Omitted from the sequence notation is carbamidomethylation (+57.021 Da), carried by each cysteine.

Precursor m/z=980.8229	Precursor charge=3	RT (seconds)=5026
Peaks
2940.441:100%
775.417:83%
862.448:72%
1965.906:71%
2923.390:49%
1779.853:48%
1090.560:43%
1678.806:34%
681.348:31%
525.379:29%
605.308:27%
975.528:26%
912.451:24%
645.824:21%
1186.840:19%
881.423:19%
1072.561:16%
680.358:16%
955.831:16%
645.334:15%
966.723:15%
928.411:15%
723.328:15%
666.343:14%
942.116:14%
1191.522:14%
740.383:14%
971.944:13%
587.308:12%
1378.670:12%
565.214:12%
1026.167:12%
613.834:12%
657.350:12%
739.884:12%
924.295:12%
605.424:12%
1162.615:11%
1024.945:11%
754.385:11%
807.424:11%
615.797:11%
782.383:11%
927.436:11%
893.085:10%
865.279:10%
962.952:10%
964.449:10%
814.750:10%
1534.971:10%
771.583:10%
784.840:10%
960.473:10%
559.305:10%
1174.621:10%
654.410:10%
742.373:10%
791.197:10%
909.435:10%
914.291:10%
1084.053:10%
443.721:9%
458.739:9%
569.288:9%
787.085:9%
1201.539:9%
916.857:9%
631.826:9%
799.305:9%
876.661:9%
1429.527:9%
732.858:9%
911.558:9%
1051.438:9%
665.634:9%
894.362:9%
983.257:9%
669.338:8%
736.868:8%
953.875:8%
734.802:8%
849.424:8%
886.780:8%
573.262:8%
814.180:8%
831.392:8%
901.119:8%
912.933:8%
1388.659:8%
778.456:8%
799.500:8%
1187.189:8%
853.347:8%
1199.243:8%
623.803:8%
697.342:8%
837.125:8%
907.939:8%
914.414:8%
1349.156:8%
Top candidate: LKGILEDM[+15.9949]GVTDAFGDTADLSGLTEEVK
ID confidence: near certain, 99%
Also possible: none close
Mods: oxidation on M8 | Chemical formula: C126H206N30O48S | Theoretical neutral mass: 2939.4321 Da | Explained intensity: 42% | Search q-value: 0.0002
Marked peaks: 458.739 is b8^2+ | 525.379 is b5 | 587.308 is b11^2+ | 605.308 is y5 | 631.826 is y12^2+ | 654.410 is b6 | 680.358 is b13^2+ | 775.417 is y7 | 782.383 is b15^2+ | 831.392 is b16-NH3^2+ | 862.448 is y8 | 881.423 is b17-H2O^2+ | 975.528 is y9 | 1072.561 is b10 | 1090.560 is y10 | 1388.659 is b27-H2O^2+ | 1678.806 is b16 | 1779.853 is b17 | 1965.906 is b19 | 2940.441 is precursor

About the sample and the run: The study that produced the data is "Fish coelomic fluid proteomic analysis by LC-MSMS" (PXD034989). Proteins were cut into peptides with trypsin. Spectrometer: timsTOF Pro.